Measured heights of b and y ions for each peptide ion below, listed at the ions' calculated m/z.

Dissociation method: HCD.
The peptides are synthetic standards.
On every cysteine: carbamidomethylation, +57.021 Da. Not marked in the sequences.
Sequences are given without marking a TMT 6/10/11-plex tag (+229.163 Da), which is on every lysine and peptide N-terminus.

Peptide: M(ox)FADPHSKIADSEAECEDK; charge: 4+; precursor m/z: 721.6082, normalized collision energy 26
376.276 5 y1
390.692 7 y4++
455.213 2 y5++
491.303 9 y2
524.958 1 b10+++
563.301 2 b11+++
620.345 10 y3
635.326 3 b13+++
659.005 6 b14+++
693.014 2 y14+++
702.019 13 b15+++
710.338 52 b4
725.365 100 y15+++
755.362 4 b16+++
780.376 10 y4
798.377 5 b17+++
836.719 2 b18+++
909.419 4 y5
952.485 2 b13++
970.488 3 y13++
980.456 2 y6
988.003 1 b14++
1052.525 2 b15++
1196.530 1 y8

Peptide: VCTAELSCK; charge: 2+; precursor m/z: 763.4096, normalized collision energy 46
329.239 100 b1
376.276 40 y1
489.269 75 b2
519.279 2 y7++
536.306 32 y2
590.317 66 b3
623.338 37 y3
661.354 56 b4
736.422 17 y4
790.397 67 b5
865.465 6 y5
903.481 9 b6
936.502 7 y6
990.513 4 b7
1037.550 2 y7
1197.581 2 y8

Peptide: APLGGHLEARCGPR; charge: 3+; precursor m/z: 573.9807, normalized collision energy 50
175.119 44 y1
272.172 10 y2
301.207 100 b1
329.193 19 y3
358.685 7 y6++
381.727 10 b6++
398.260 11 b2
423.206 2 y7++
438.269 2 b7++
479.748 2 y8++
489.224 23 y4
511.344 15 b3
548.277 3 y9++
568.366 39 b4
605.299 4 y11++
625.387 71 b5
661.841 2 y12++
710.367 6 y13++
716.362 4 y6
762.446 4 b6
958.489 2 y8

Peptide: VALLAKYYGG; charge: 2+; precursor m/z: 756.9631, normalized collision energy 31
329.239 45 b1
400.276 31 b2
513.360 34 b3
527.873 55 b6++
609.405 69 b7++
626.444 29 b4
690.936 100 b8++
697.481 18 b5
719.447 35 b9++
816.445 20 y5
887.482 35 y6
1000.567 26 y7
1054.739 3 b6
1113.651 21 y8
1184.688 49 y9

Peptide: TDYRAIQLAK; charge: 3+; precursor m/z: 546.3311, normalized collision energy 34
331.218 2 b1
376.276 8 y1
383.208 5 b4++
418.727 2 b5++
446.245 52 b2
447.313 15 y2
475.269 1 b6++
514.843 1 y7++
539.298 5 b7++
560.397 11 y3
596.374 100 y8++
609.308 2 b3
631.359 2 b9++
653.888 2 y9++
688.456 6 y4
801.540 1 y5
872.577 2 y6

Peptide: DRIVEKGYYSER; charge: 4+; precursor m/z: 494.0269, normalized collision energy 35
175.119 100 y1
251.153 50 b2++
345.197 17 b1
391.194 17 y3
473.950 33 b8+++
528.305 33 b9+++
543.637 33 y11+++
554.257 17 y4
557.315 33 b10+++
566.303 33 y7++
600.330 83 b11+++
630.825 33 y8++
680.359 17 y9++

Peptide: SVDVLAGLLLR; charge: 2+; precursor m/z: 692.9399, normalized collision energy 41
175.119 85 y1
288.203 12 y2
317.202 40 b1
401.287 7 y3
416.271 13 b2
514.371 3 y4
531.298 100 b3
571.393 12 y5
630.366 67 b4
642.430 14 y6
743.450 44 b5
755.514 18 y7
814.487 27 b6
854.582 82 y8
871.509 94 b7
969.609 24 y9
984.593 33 b8
1068.678 16 y10
1097.677 8 b9

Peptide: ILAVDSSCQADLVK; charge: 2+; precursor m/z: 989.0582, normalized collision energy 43
343.254 100 b1
376.276 74 y1
456.338 78 b2
475.344 23 y2
527.375 71 b3
588.428 32 y3
626.444 20 b4
703.455 9 y4
741.471 34 b5
774.492 6 y5
828.503 8 b6
902.551 2 y6
915.535 4 b7
1062.582 2 y7
1075.566 2 b8
1203.624 3 b9
1236.646 2 y9
1351.672 1 y10
1389.688 4 b11

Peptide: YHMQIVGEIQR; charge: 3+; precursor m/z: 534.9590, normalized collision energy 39
175.119 28 y1
265.650 25 b2++
303.178 4 y2
331.170 10 b3++
393.234 32 b1
395.199 72 b4++
416.262 18 y3
451.741 7 b5++
529.786 2 b7++
530.292 100 b2
545.304 6 y4
602.326 64 y5
661.333 39 b3
701.394 55 y6
789.392 15 b4
814.478 27 y7
942.537 7 y8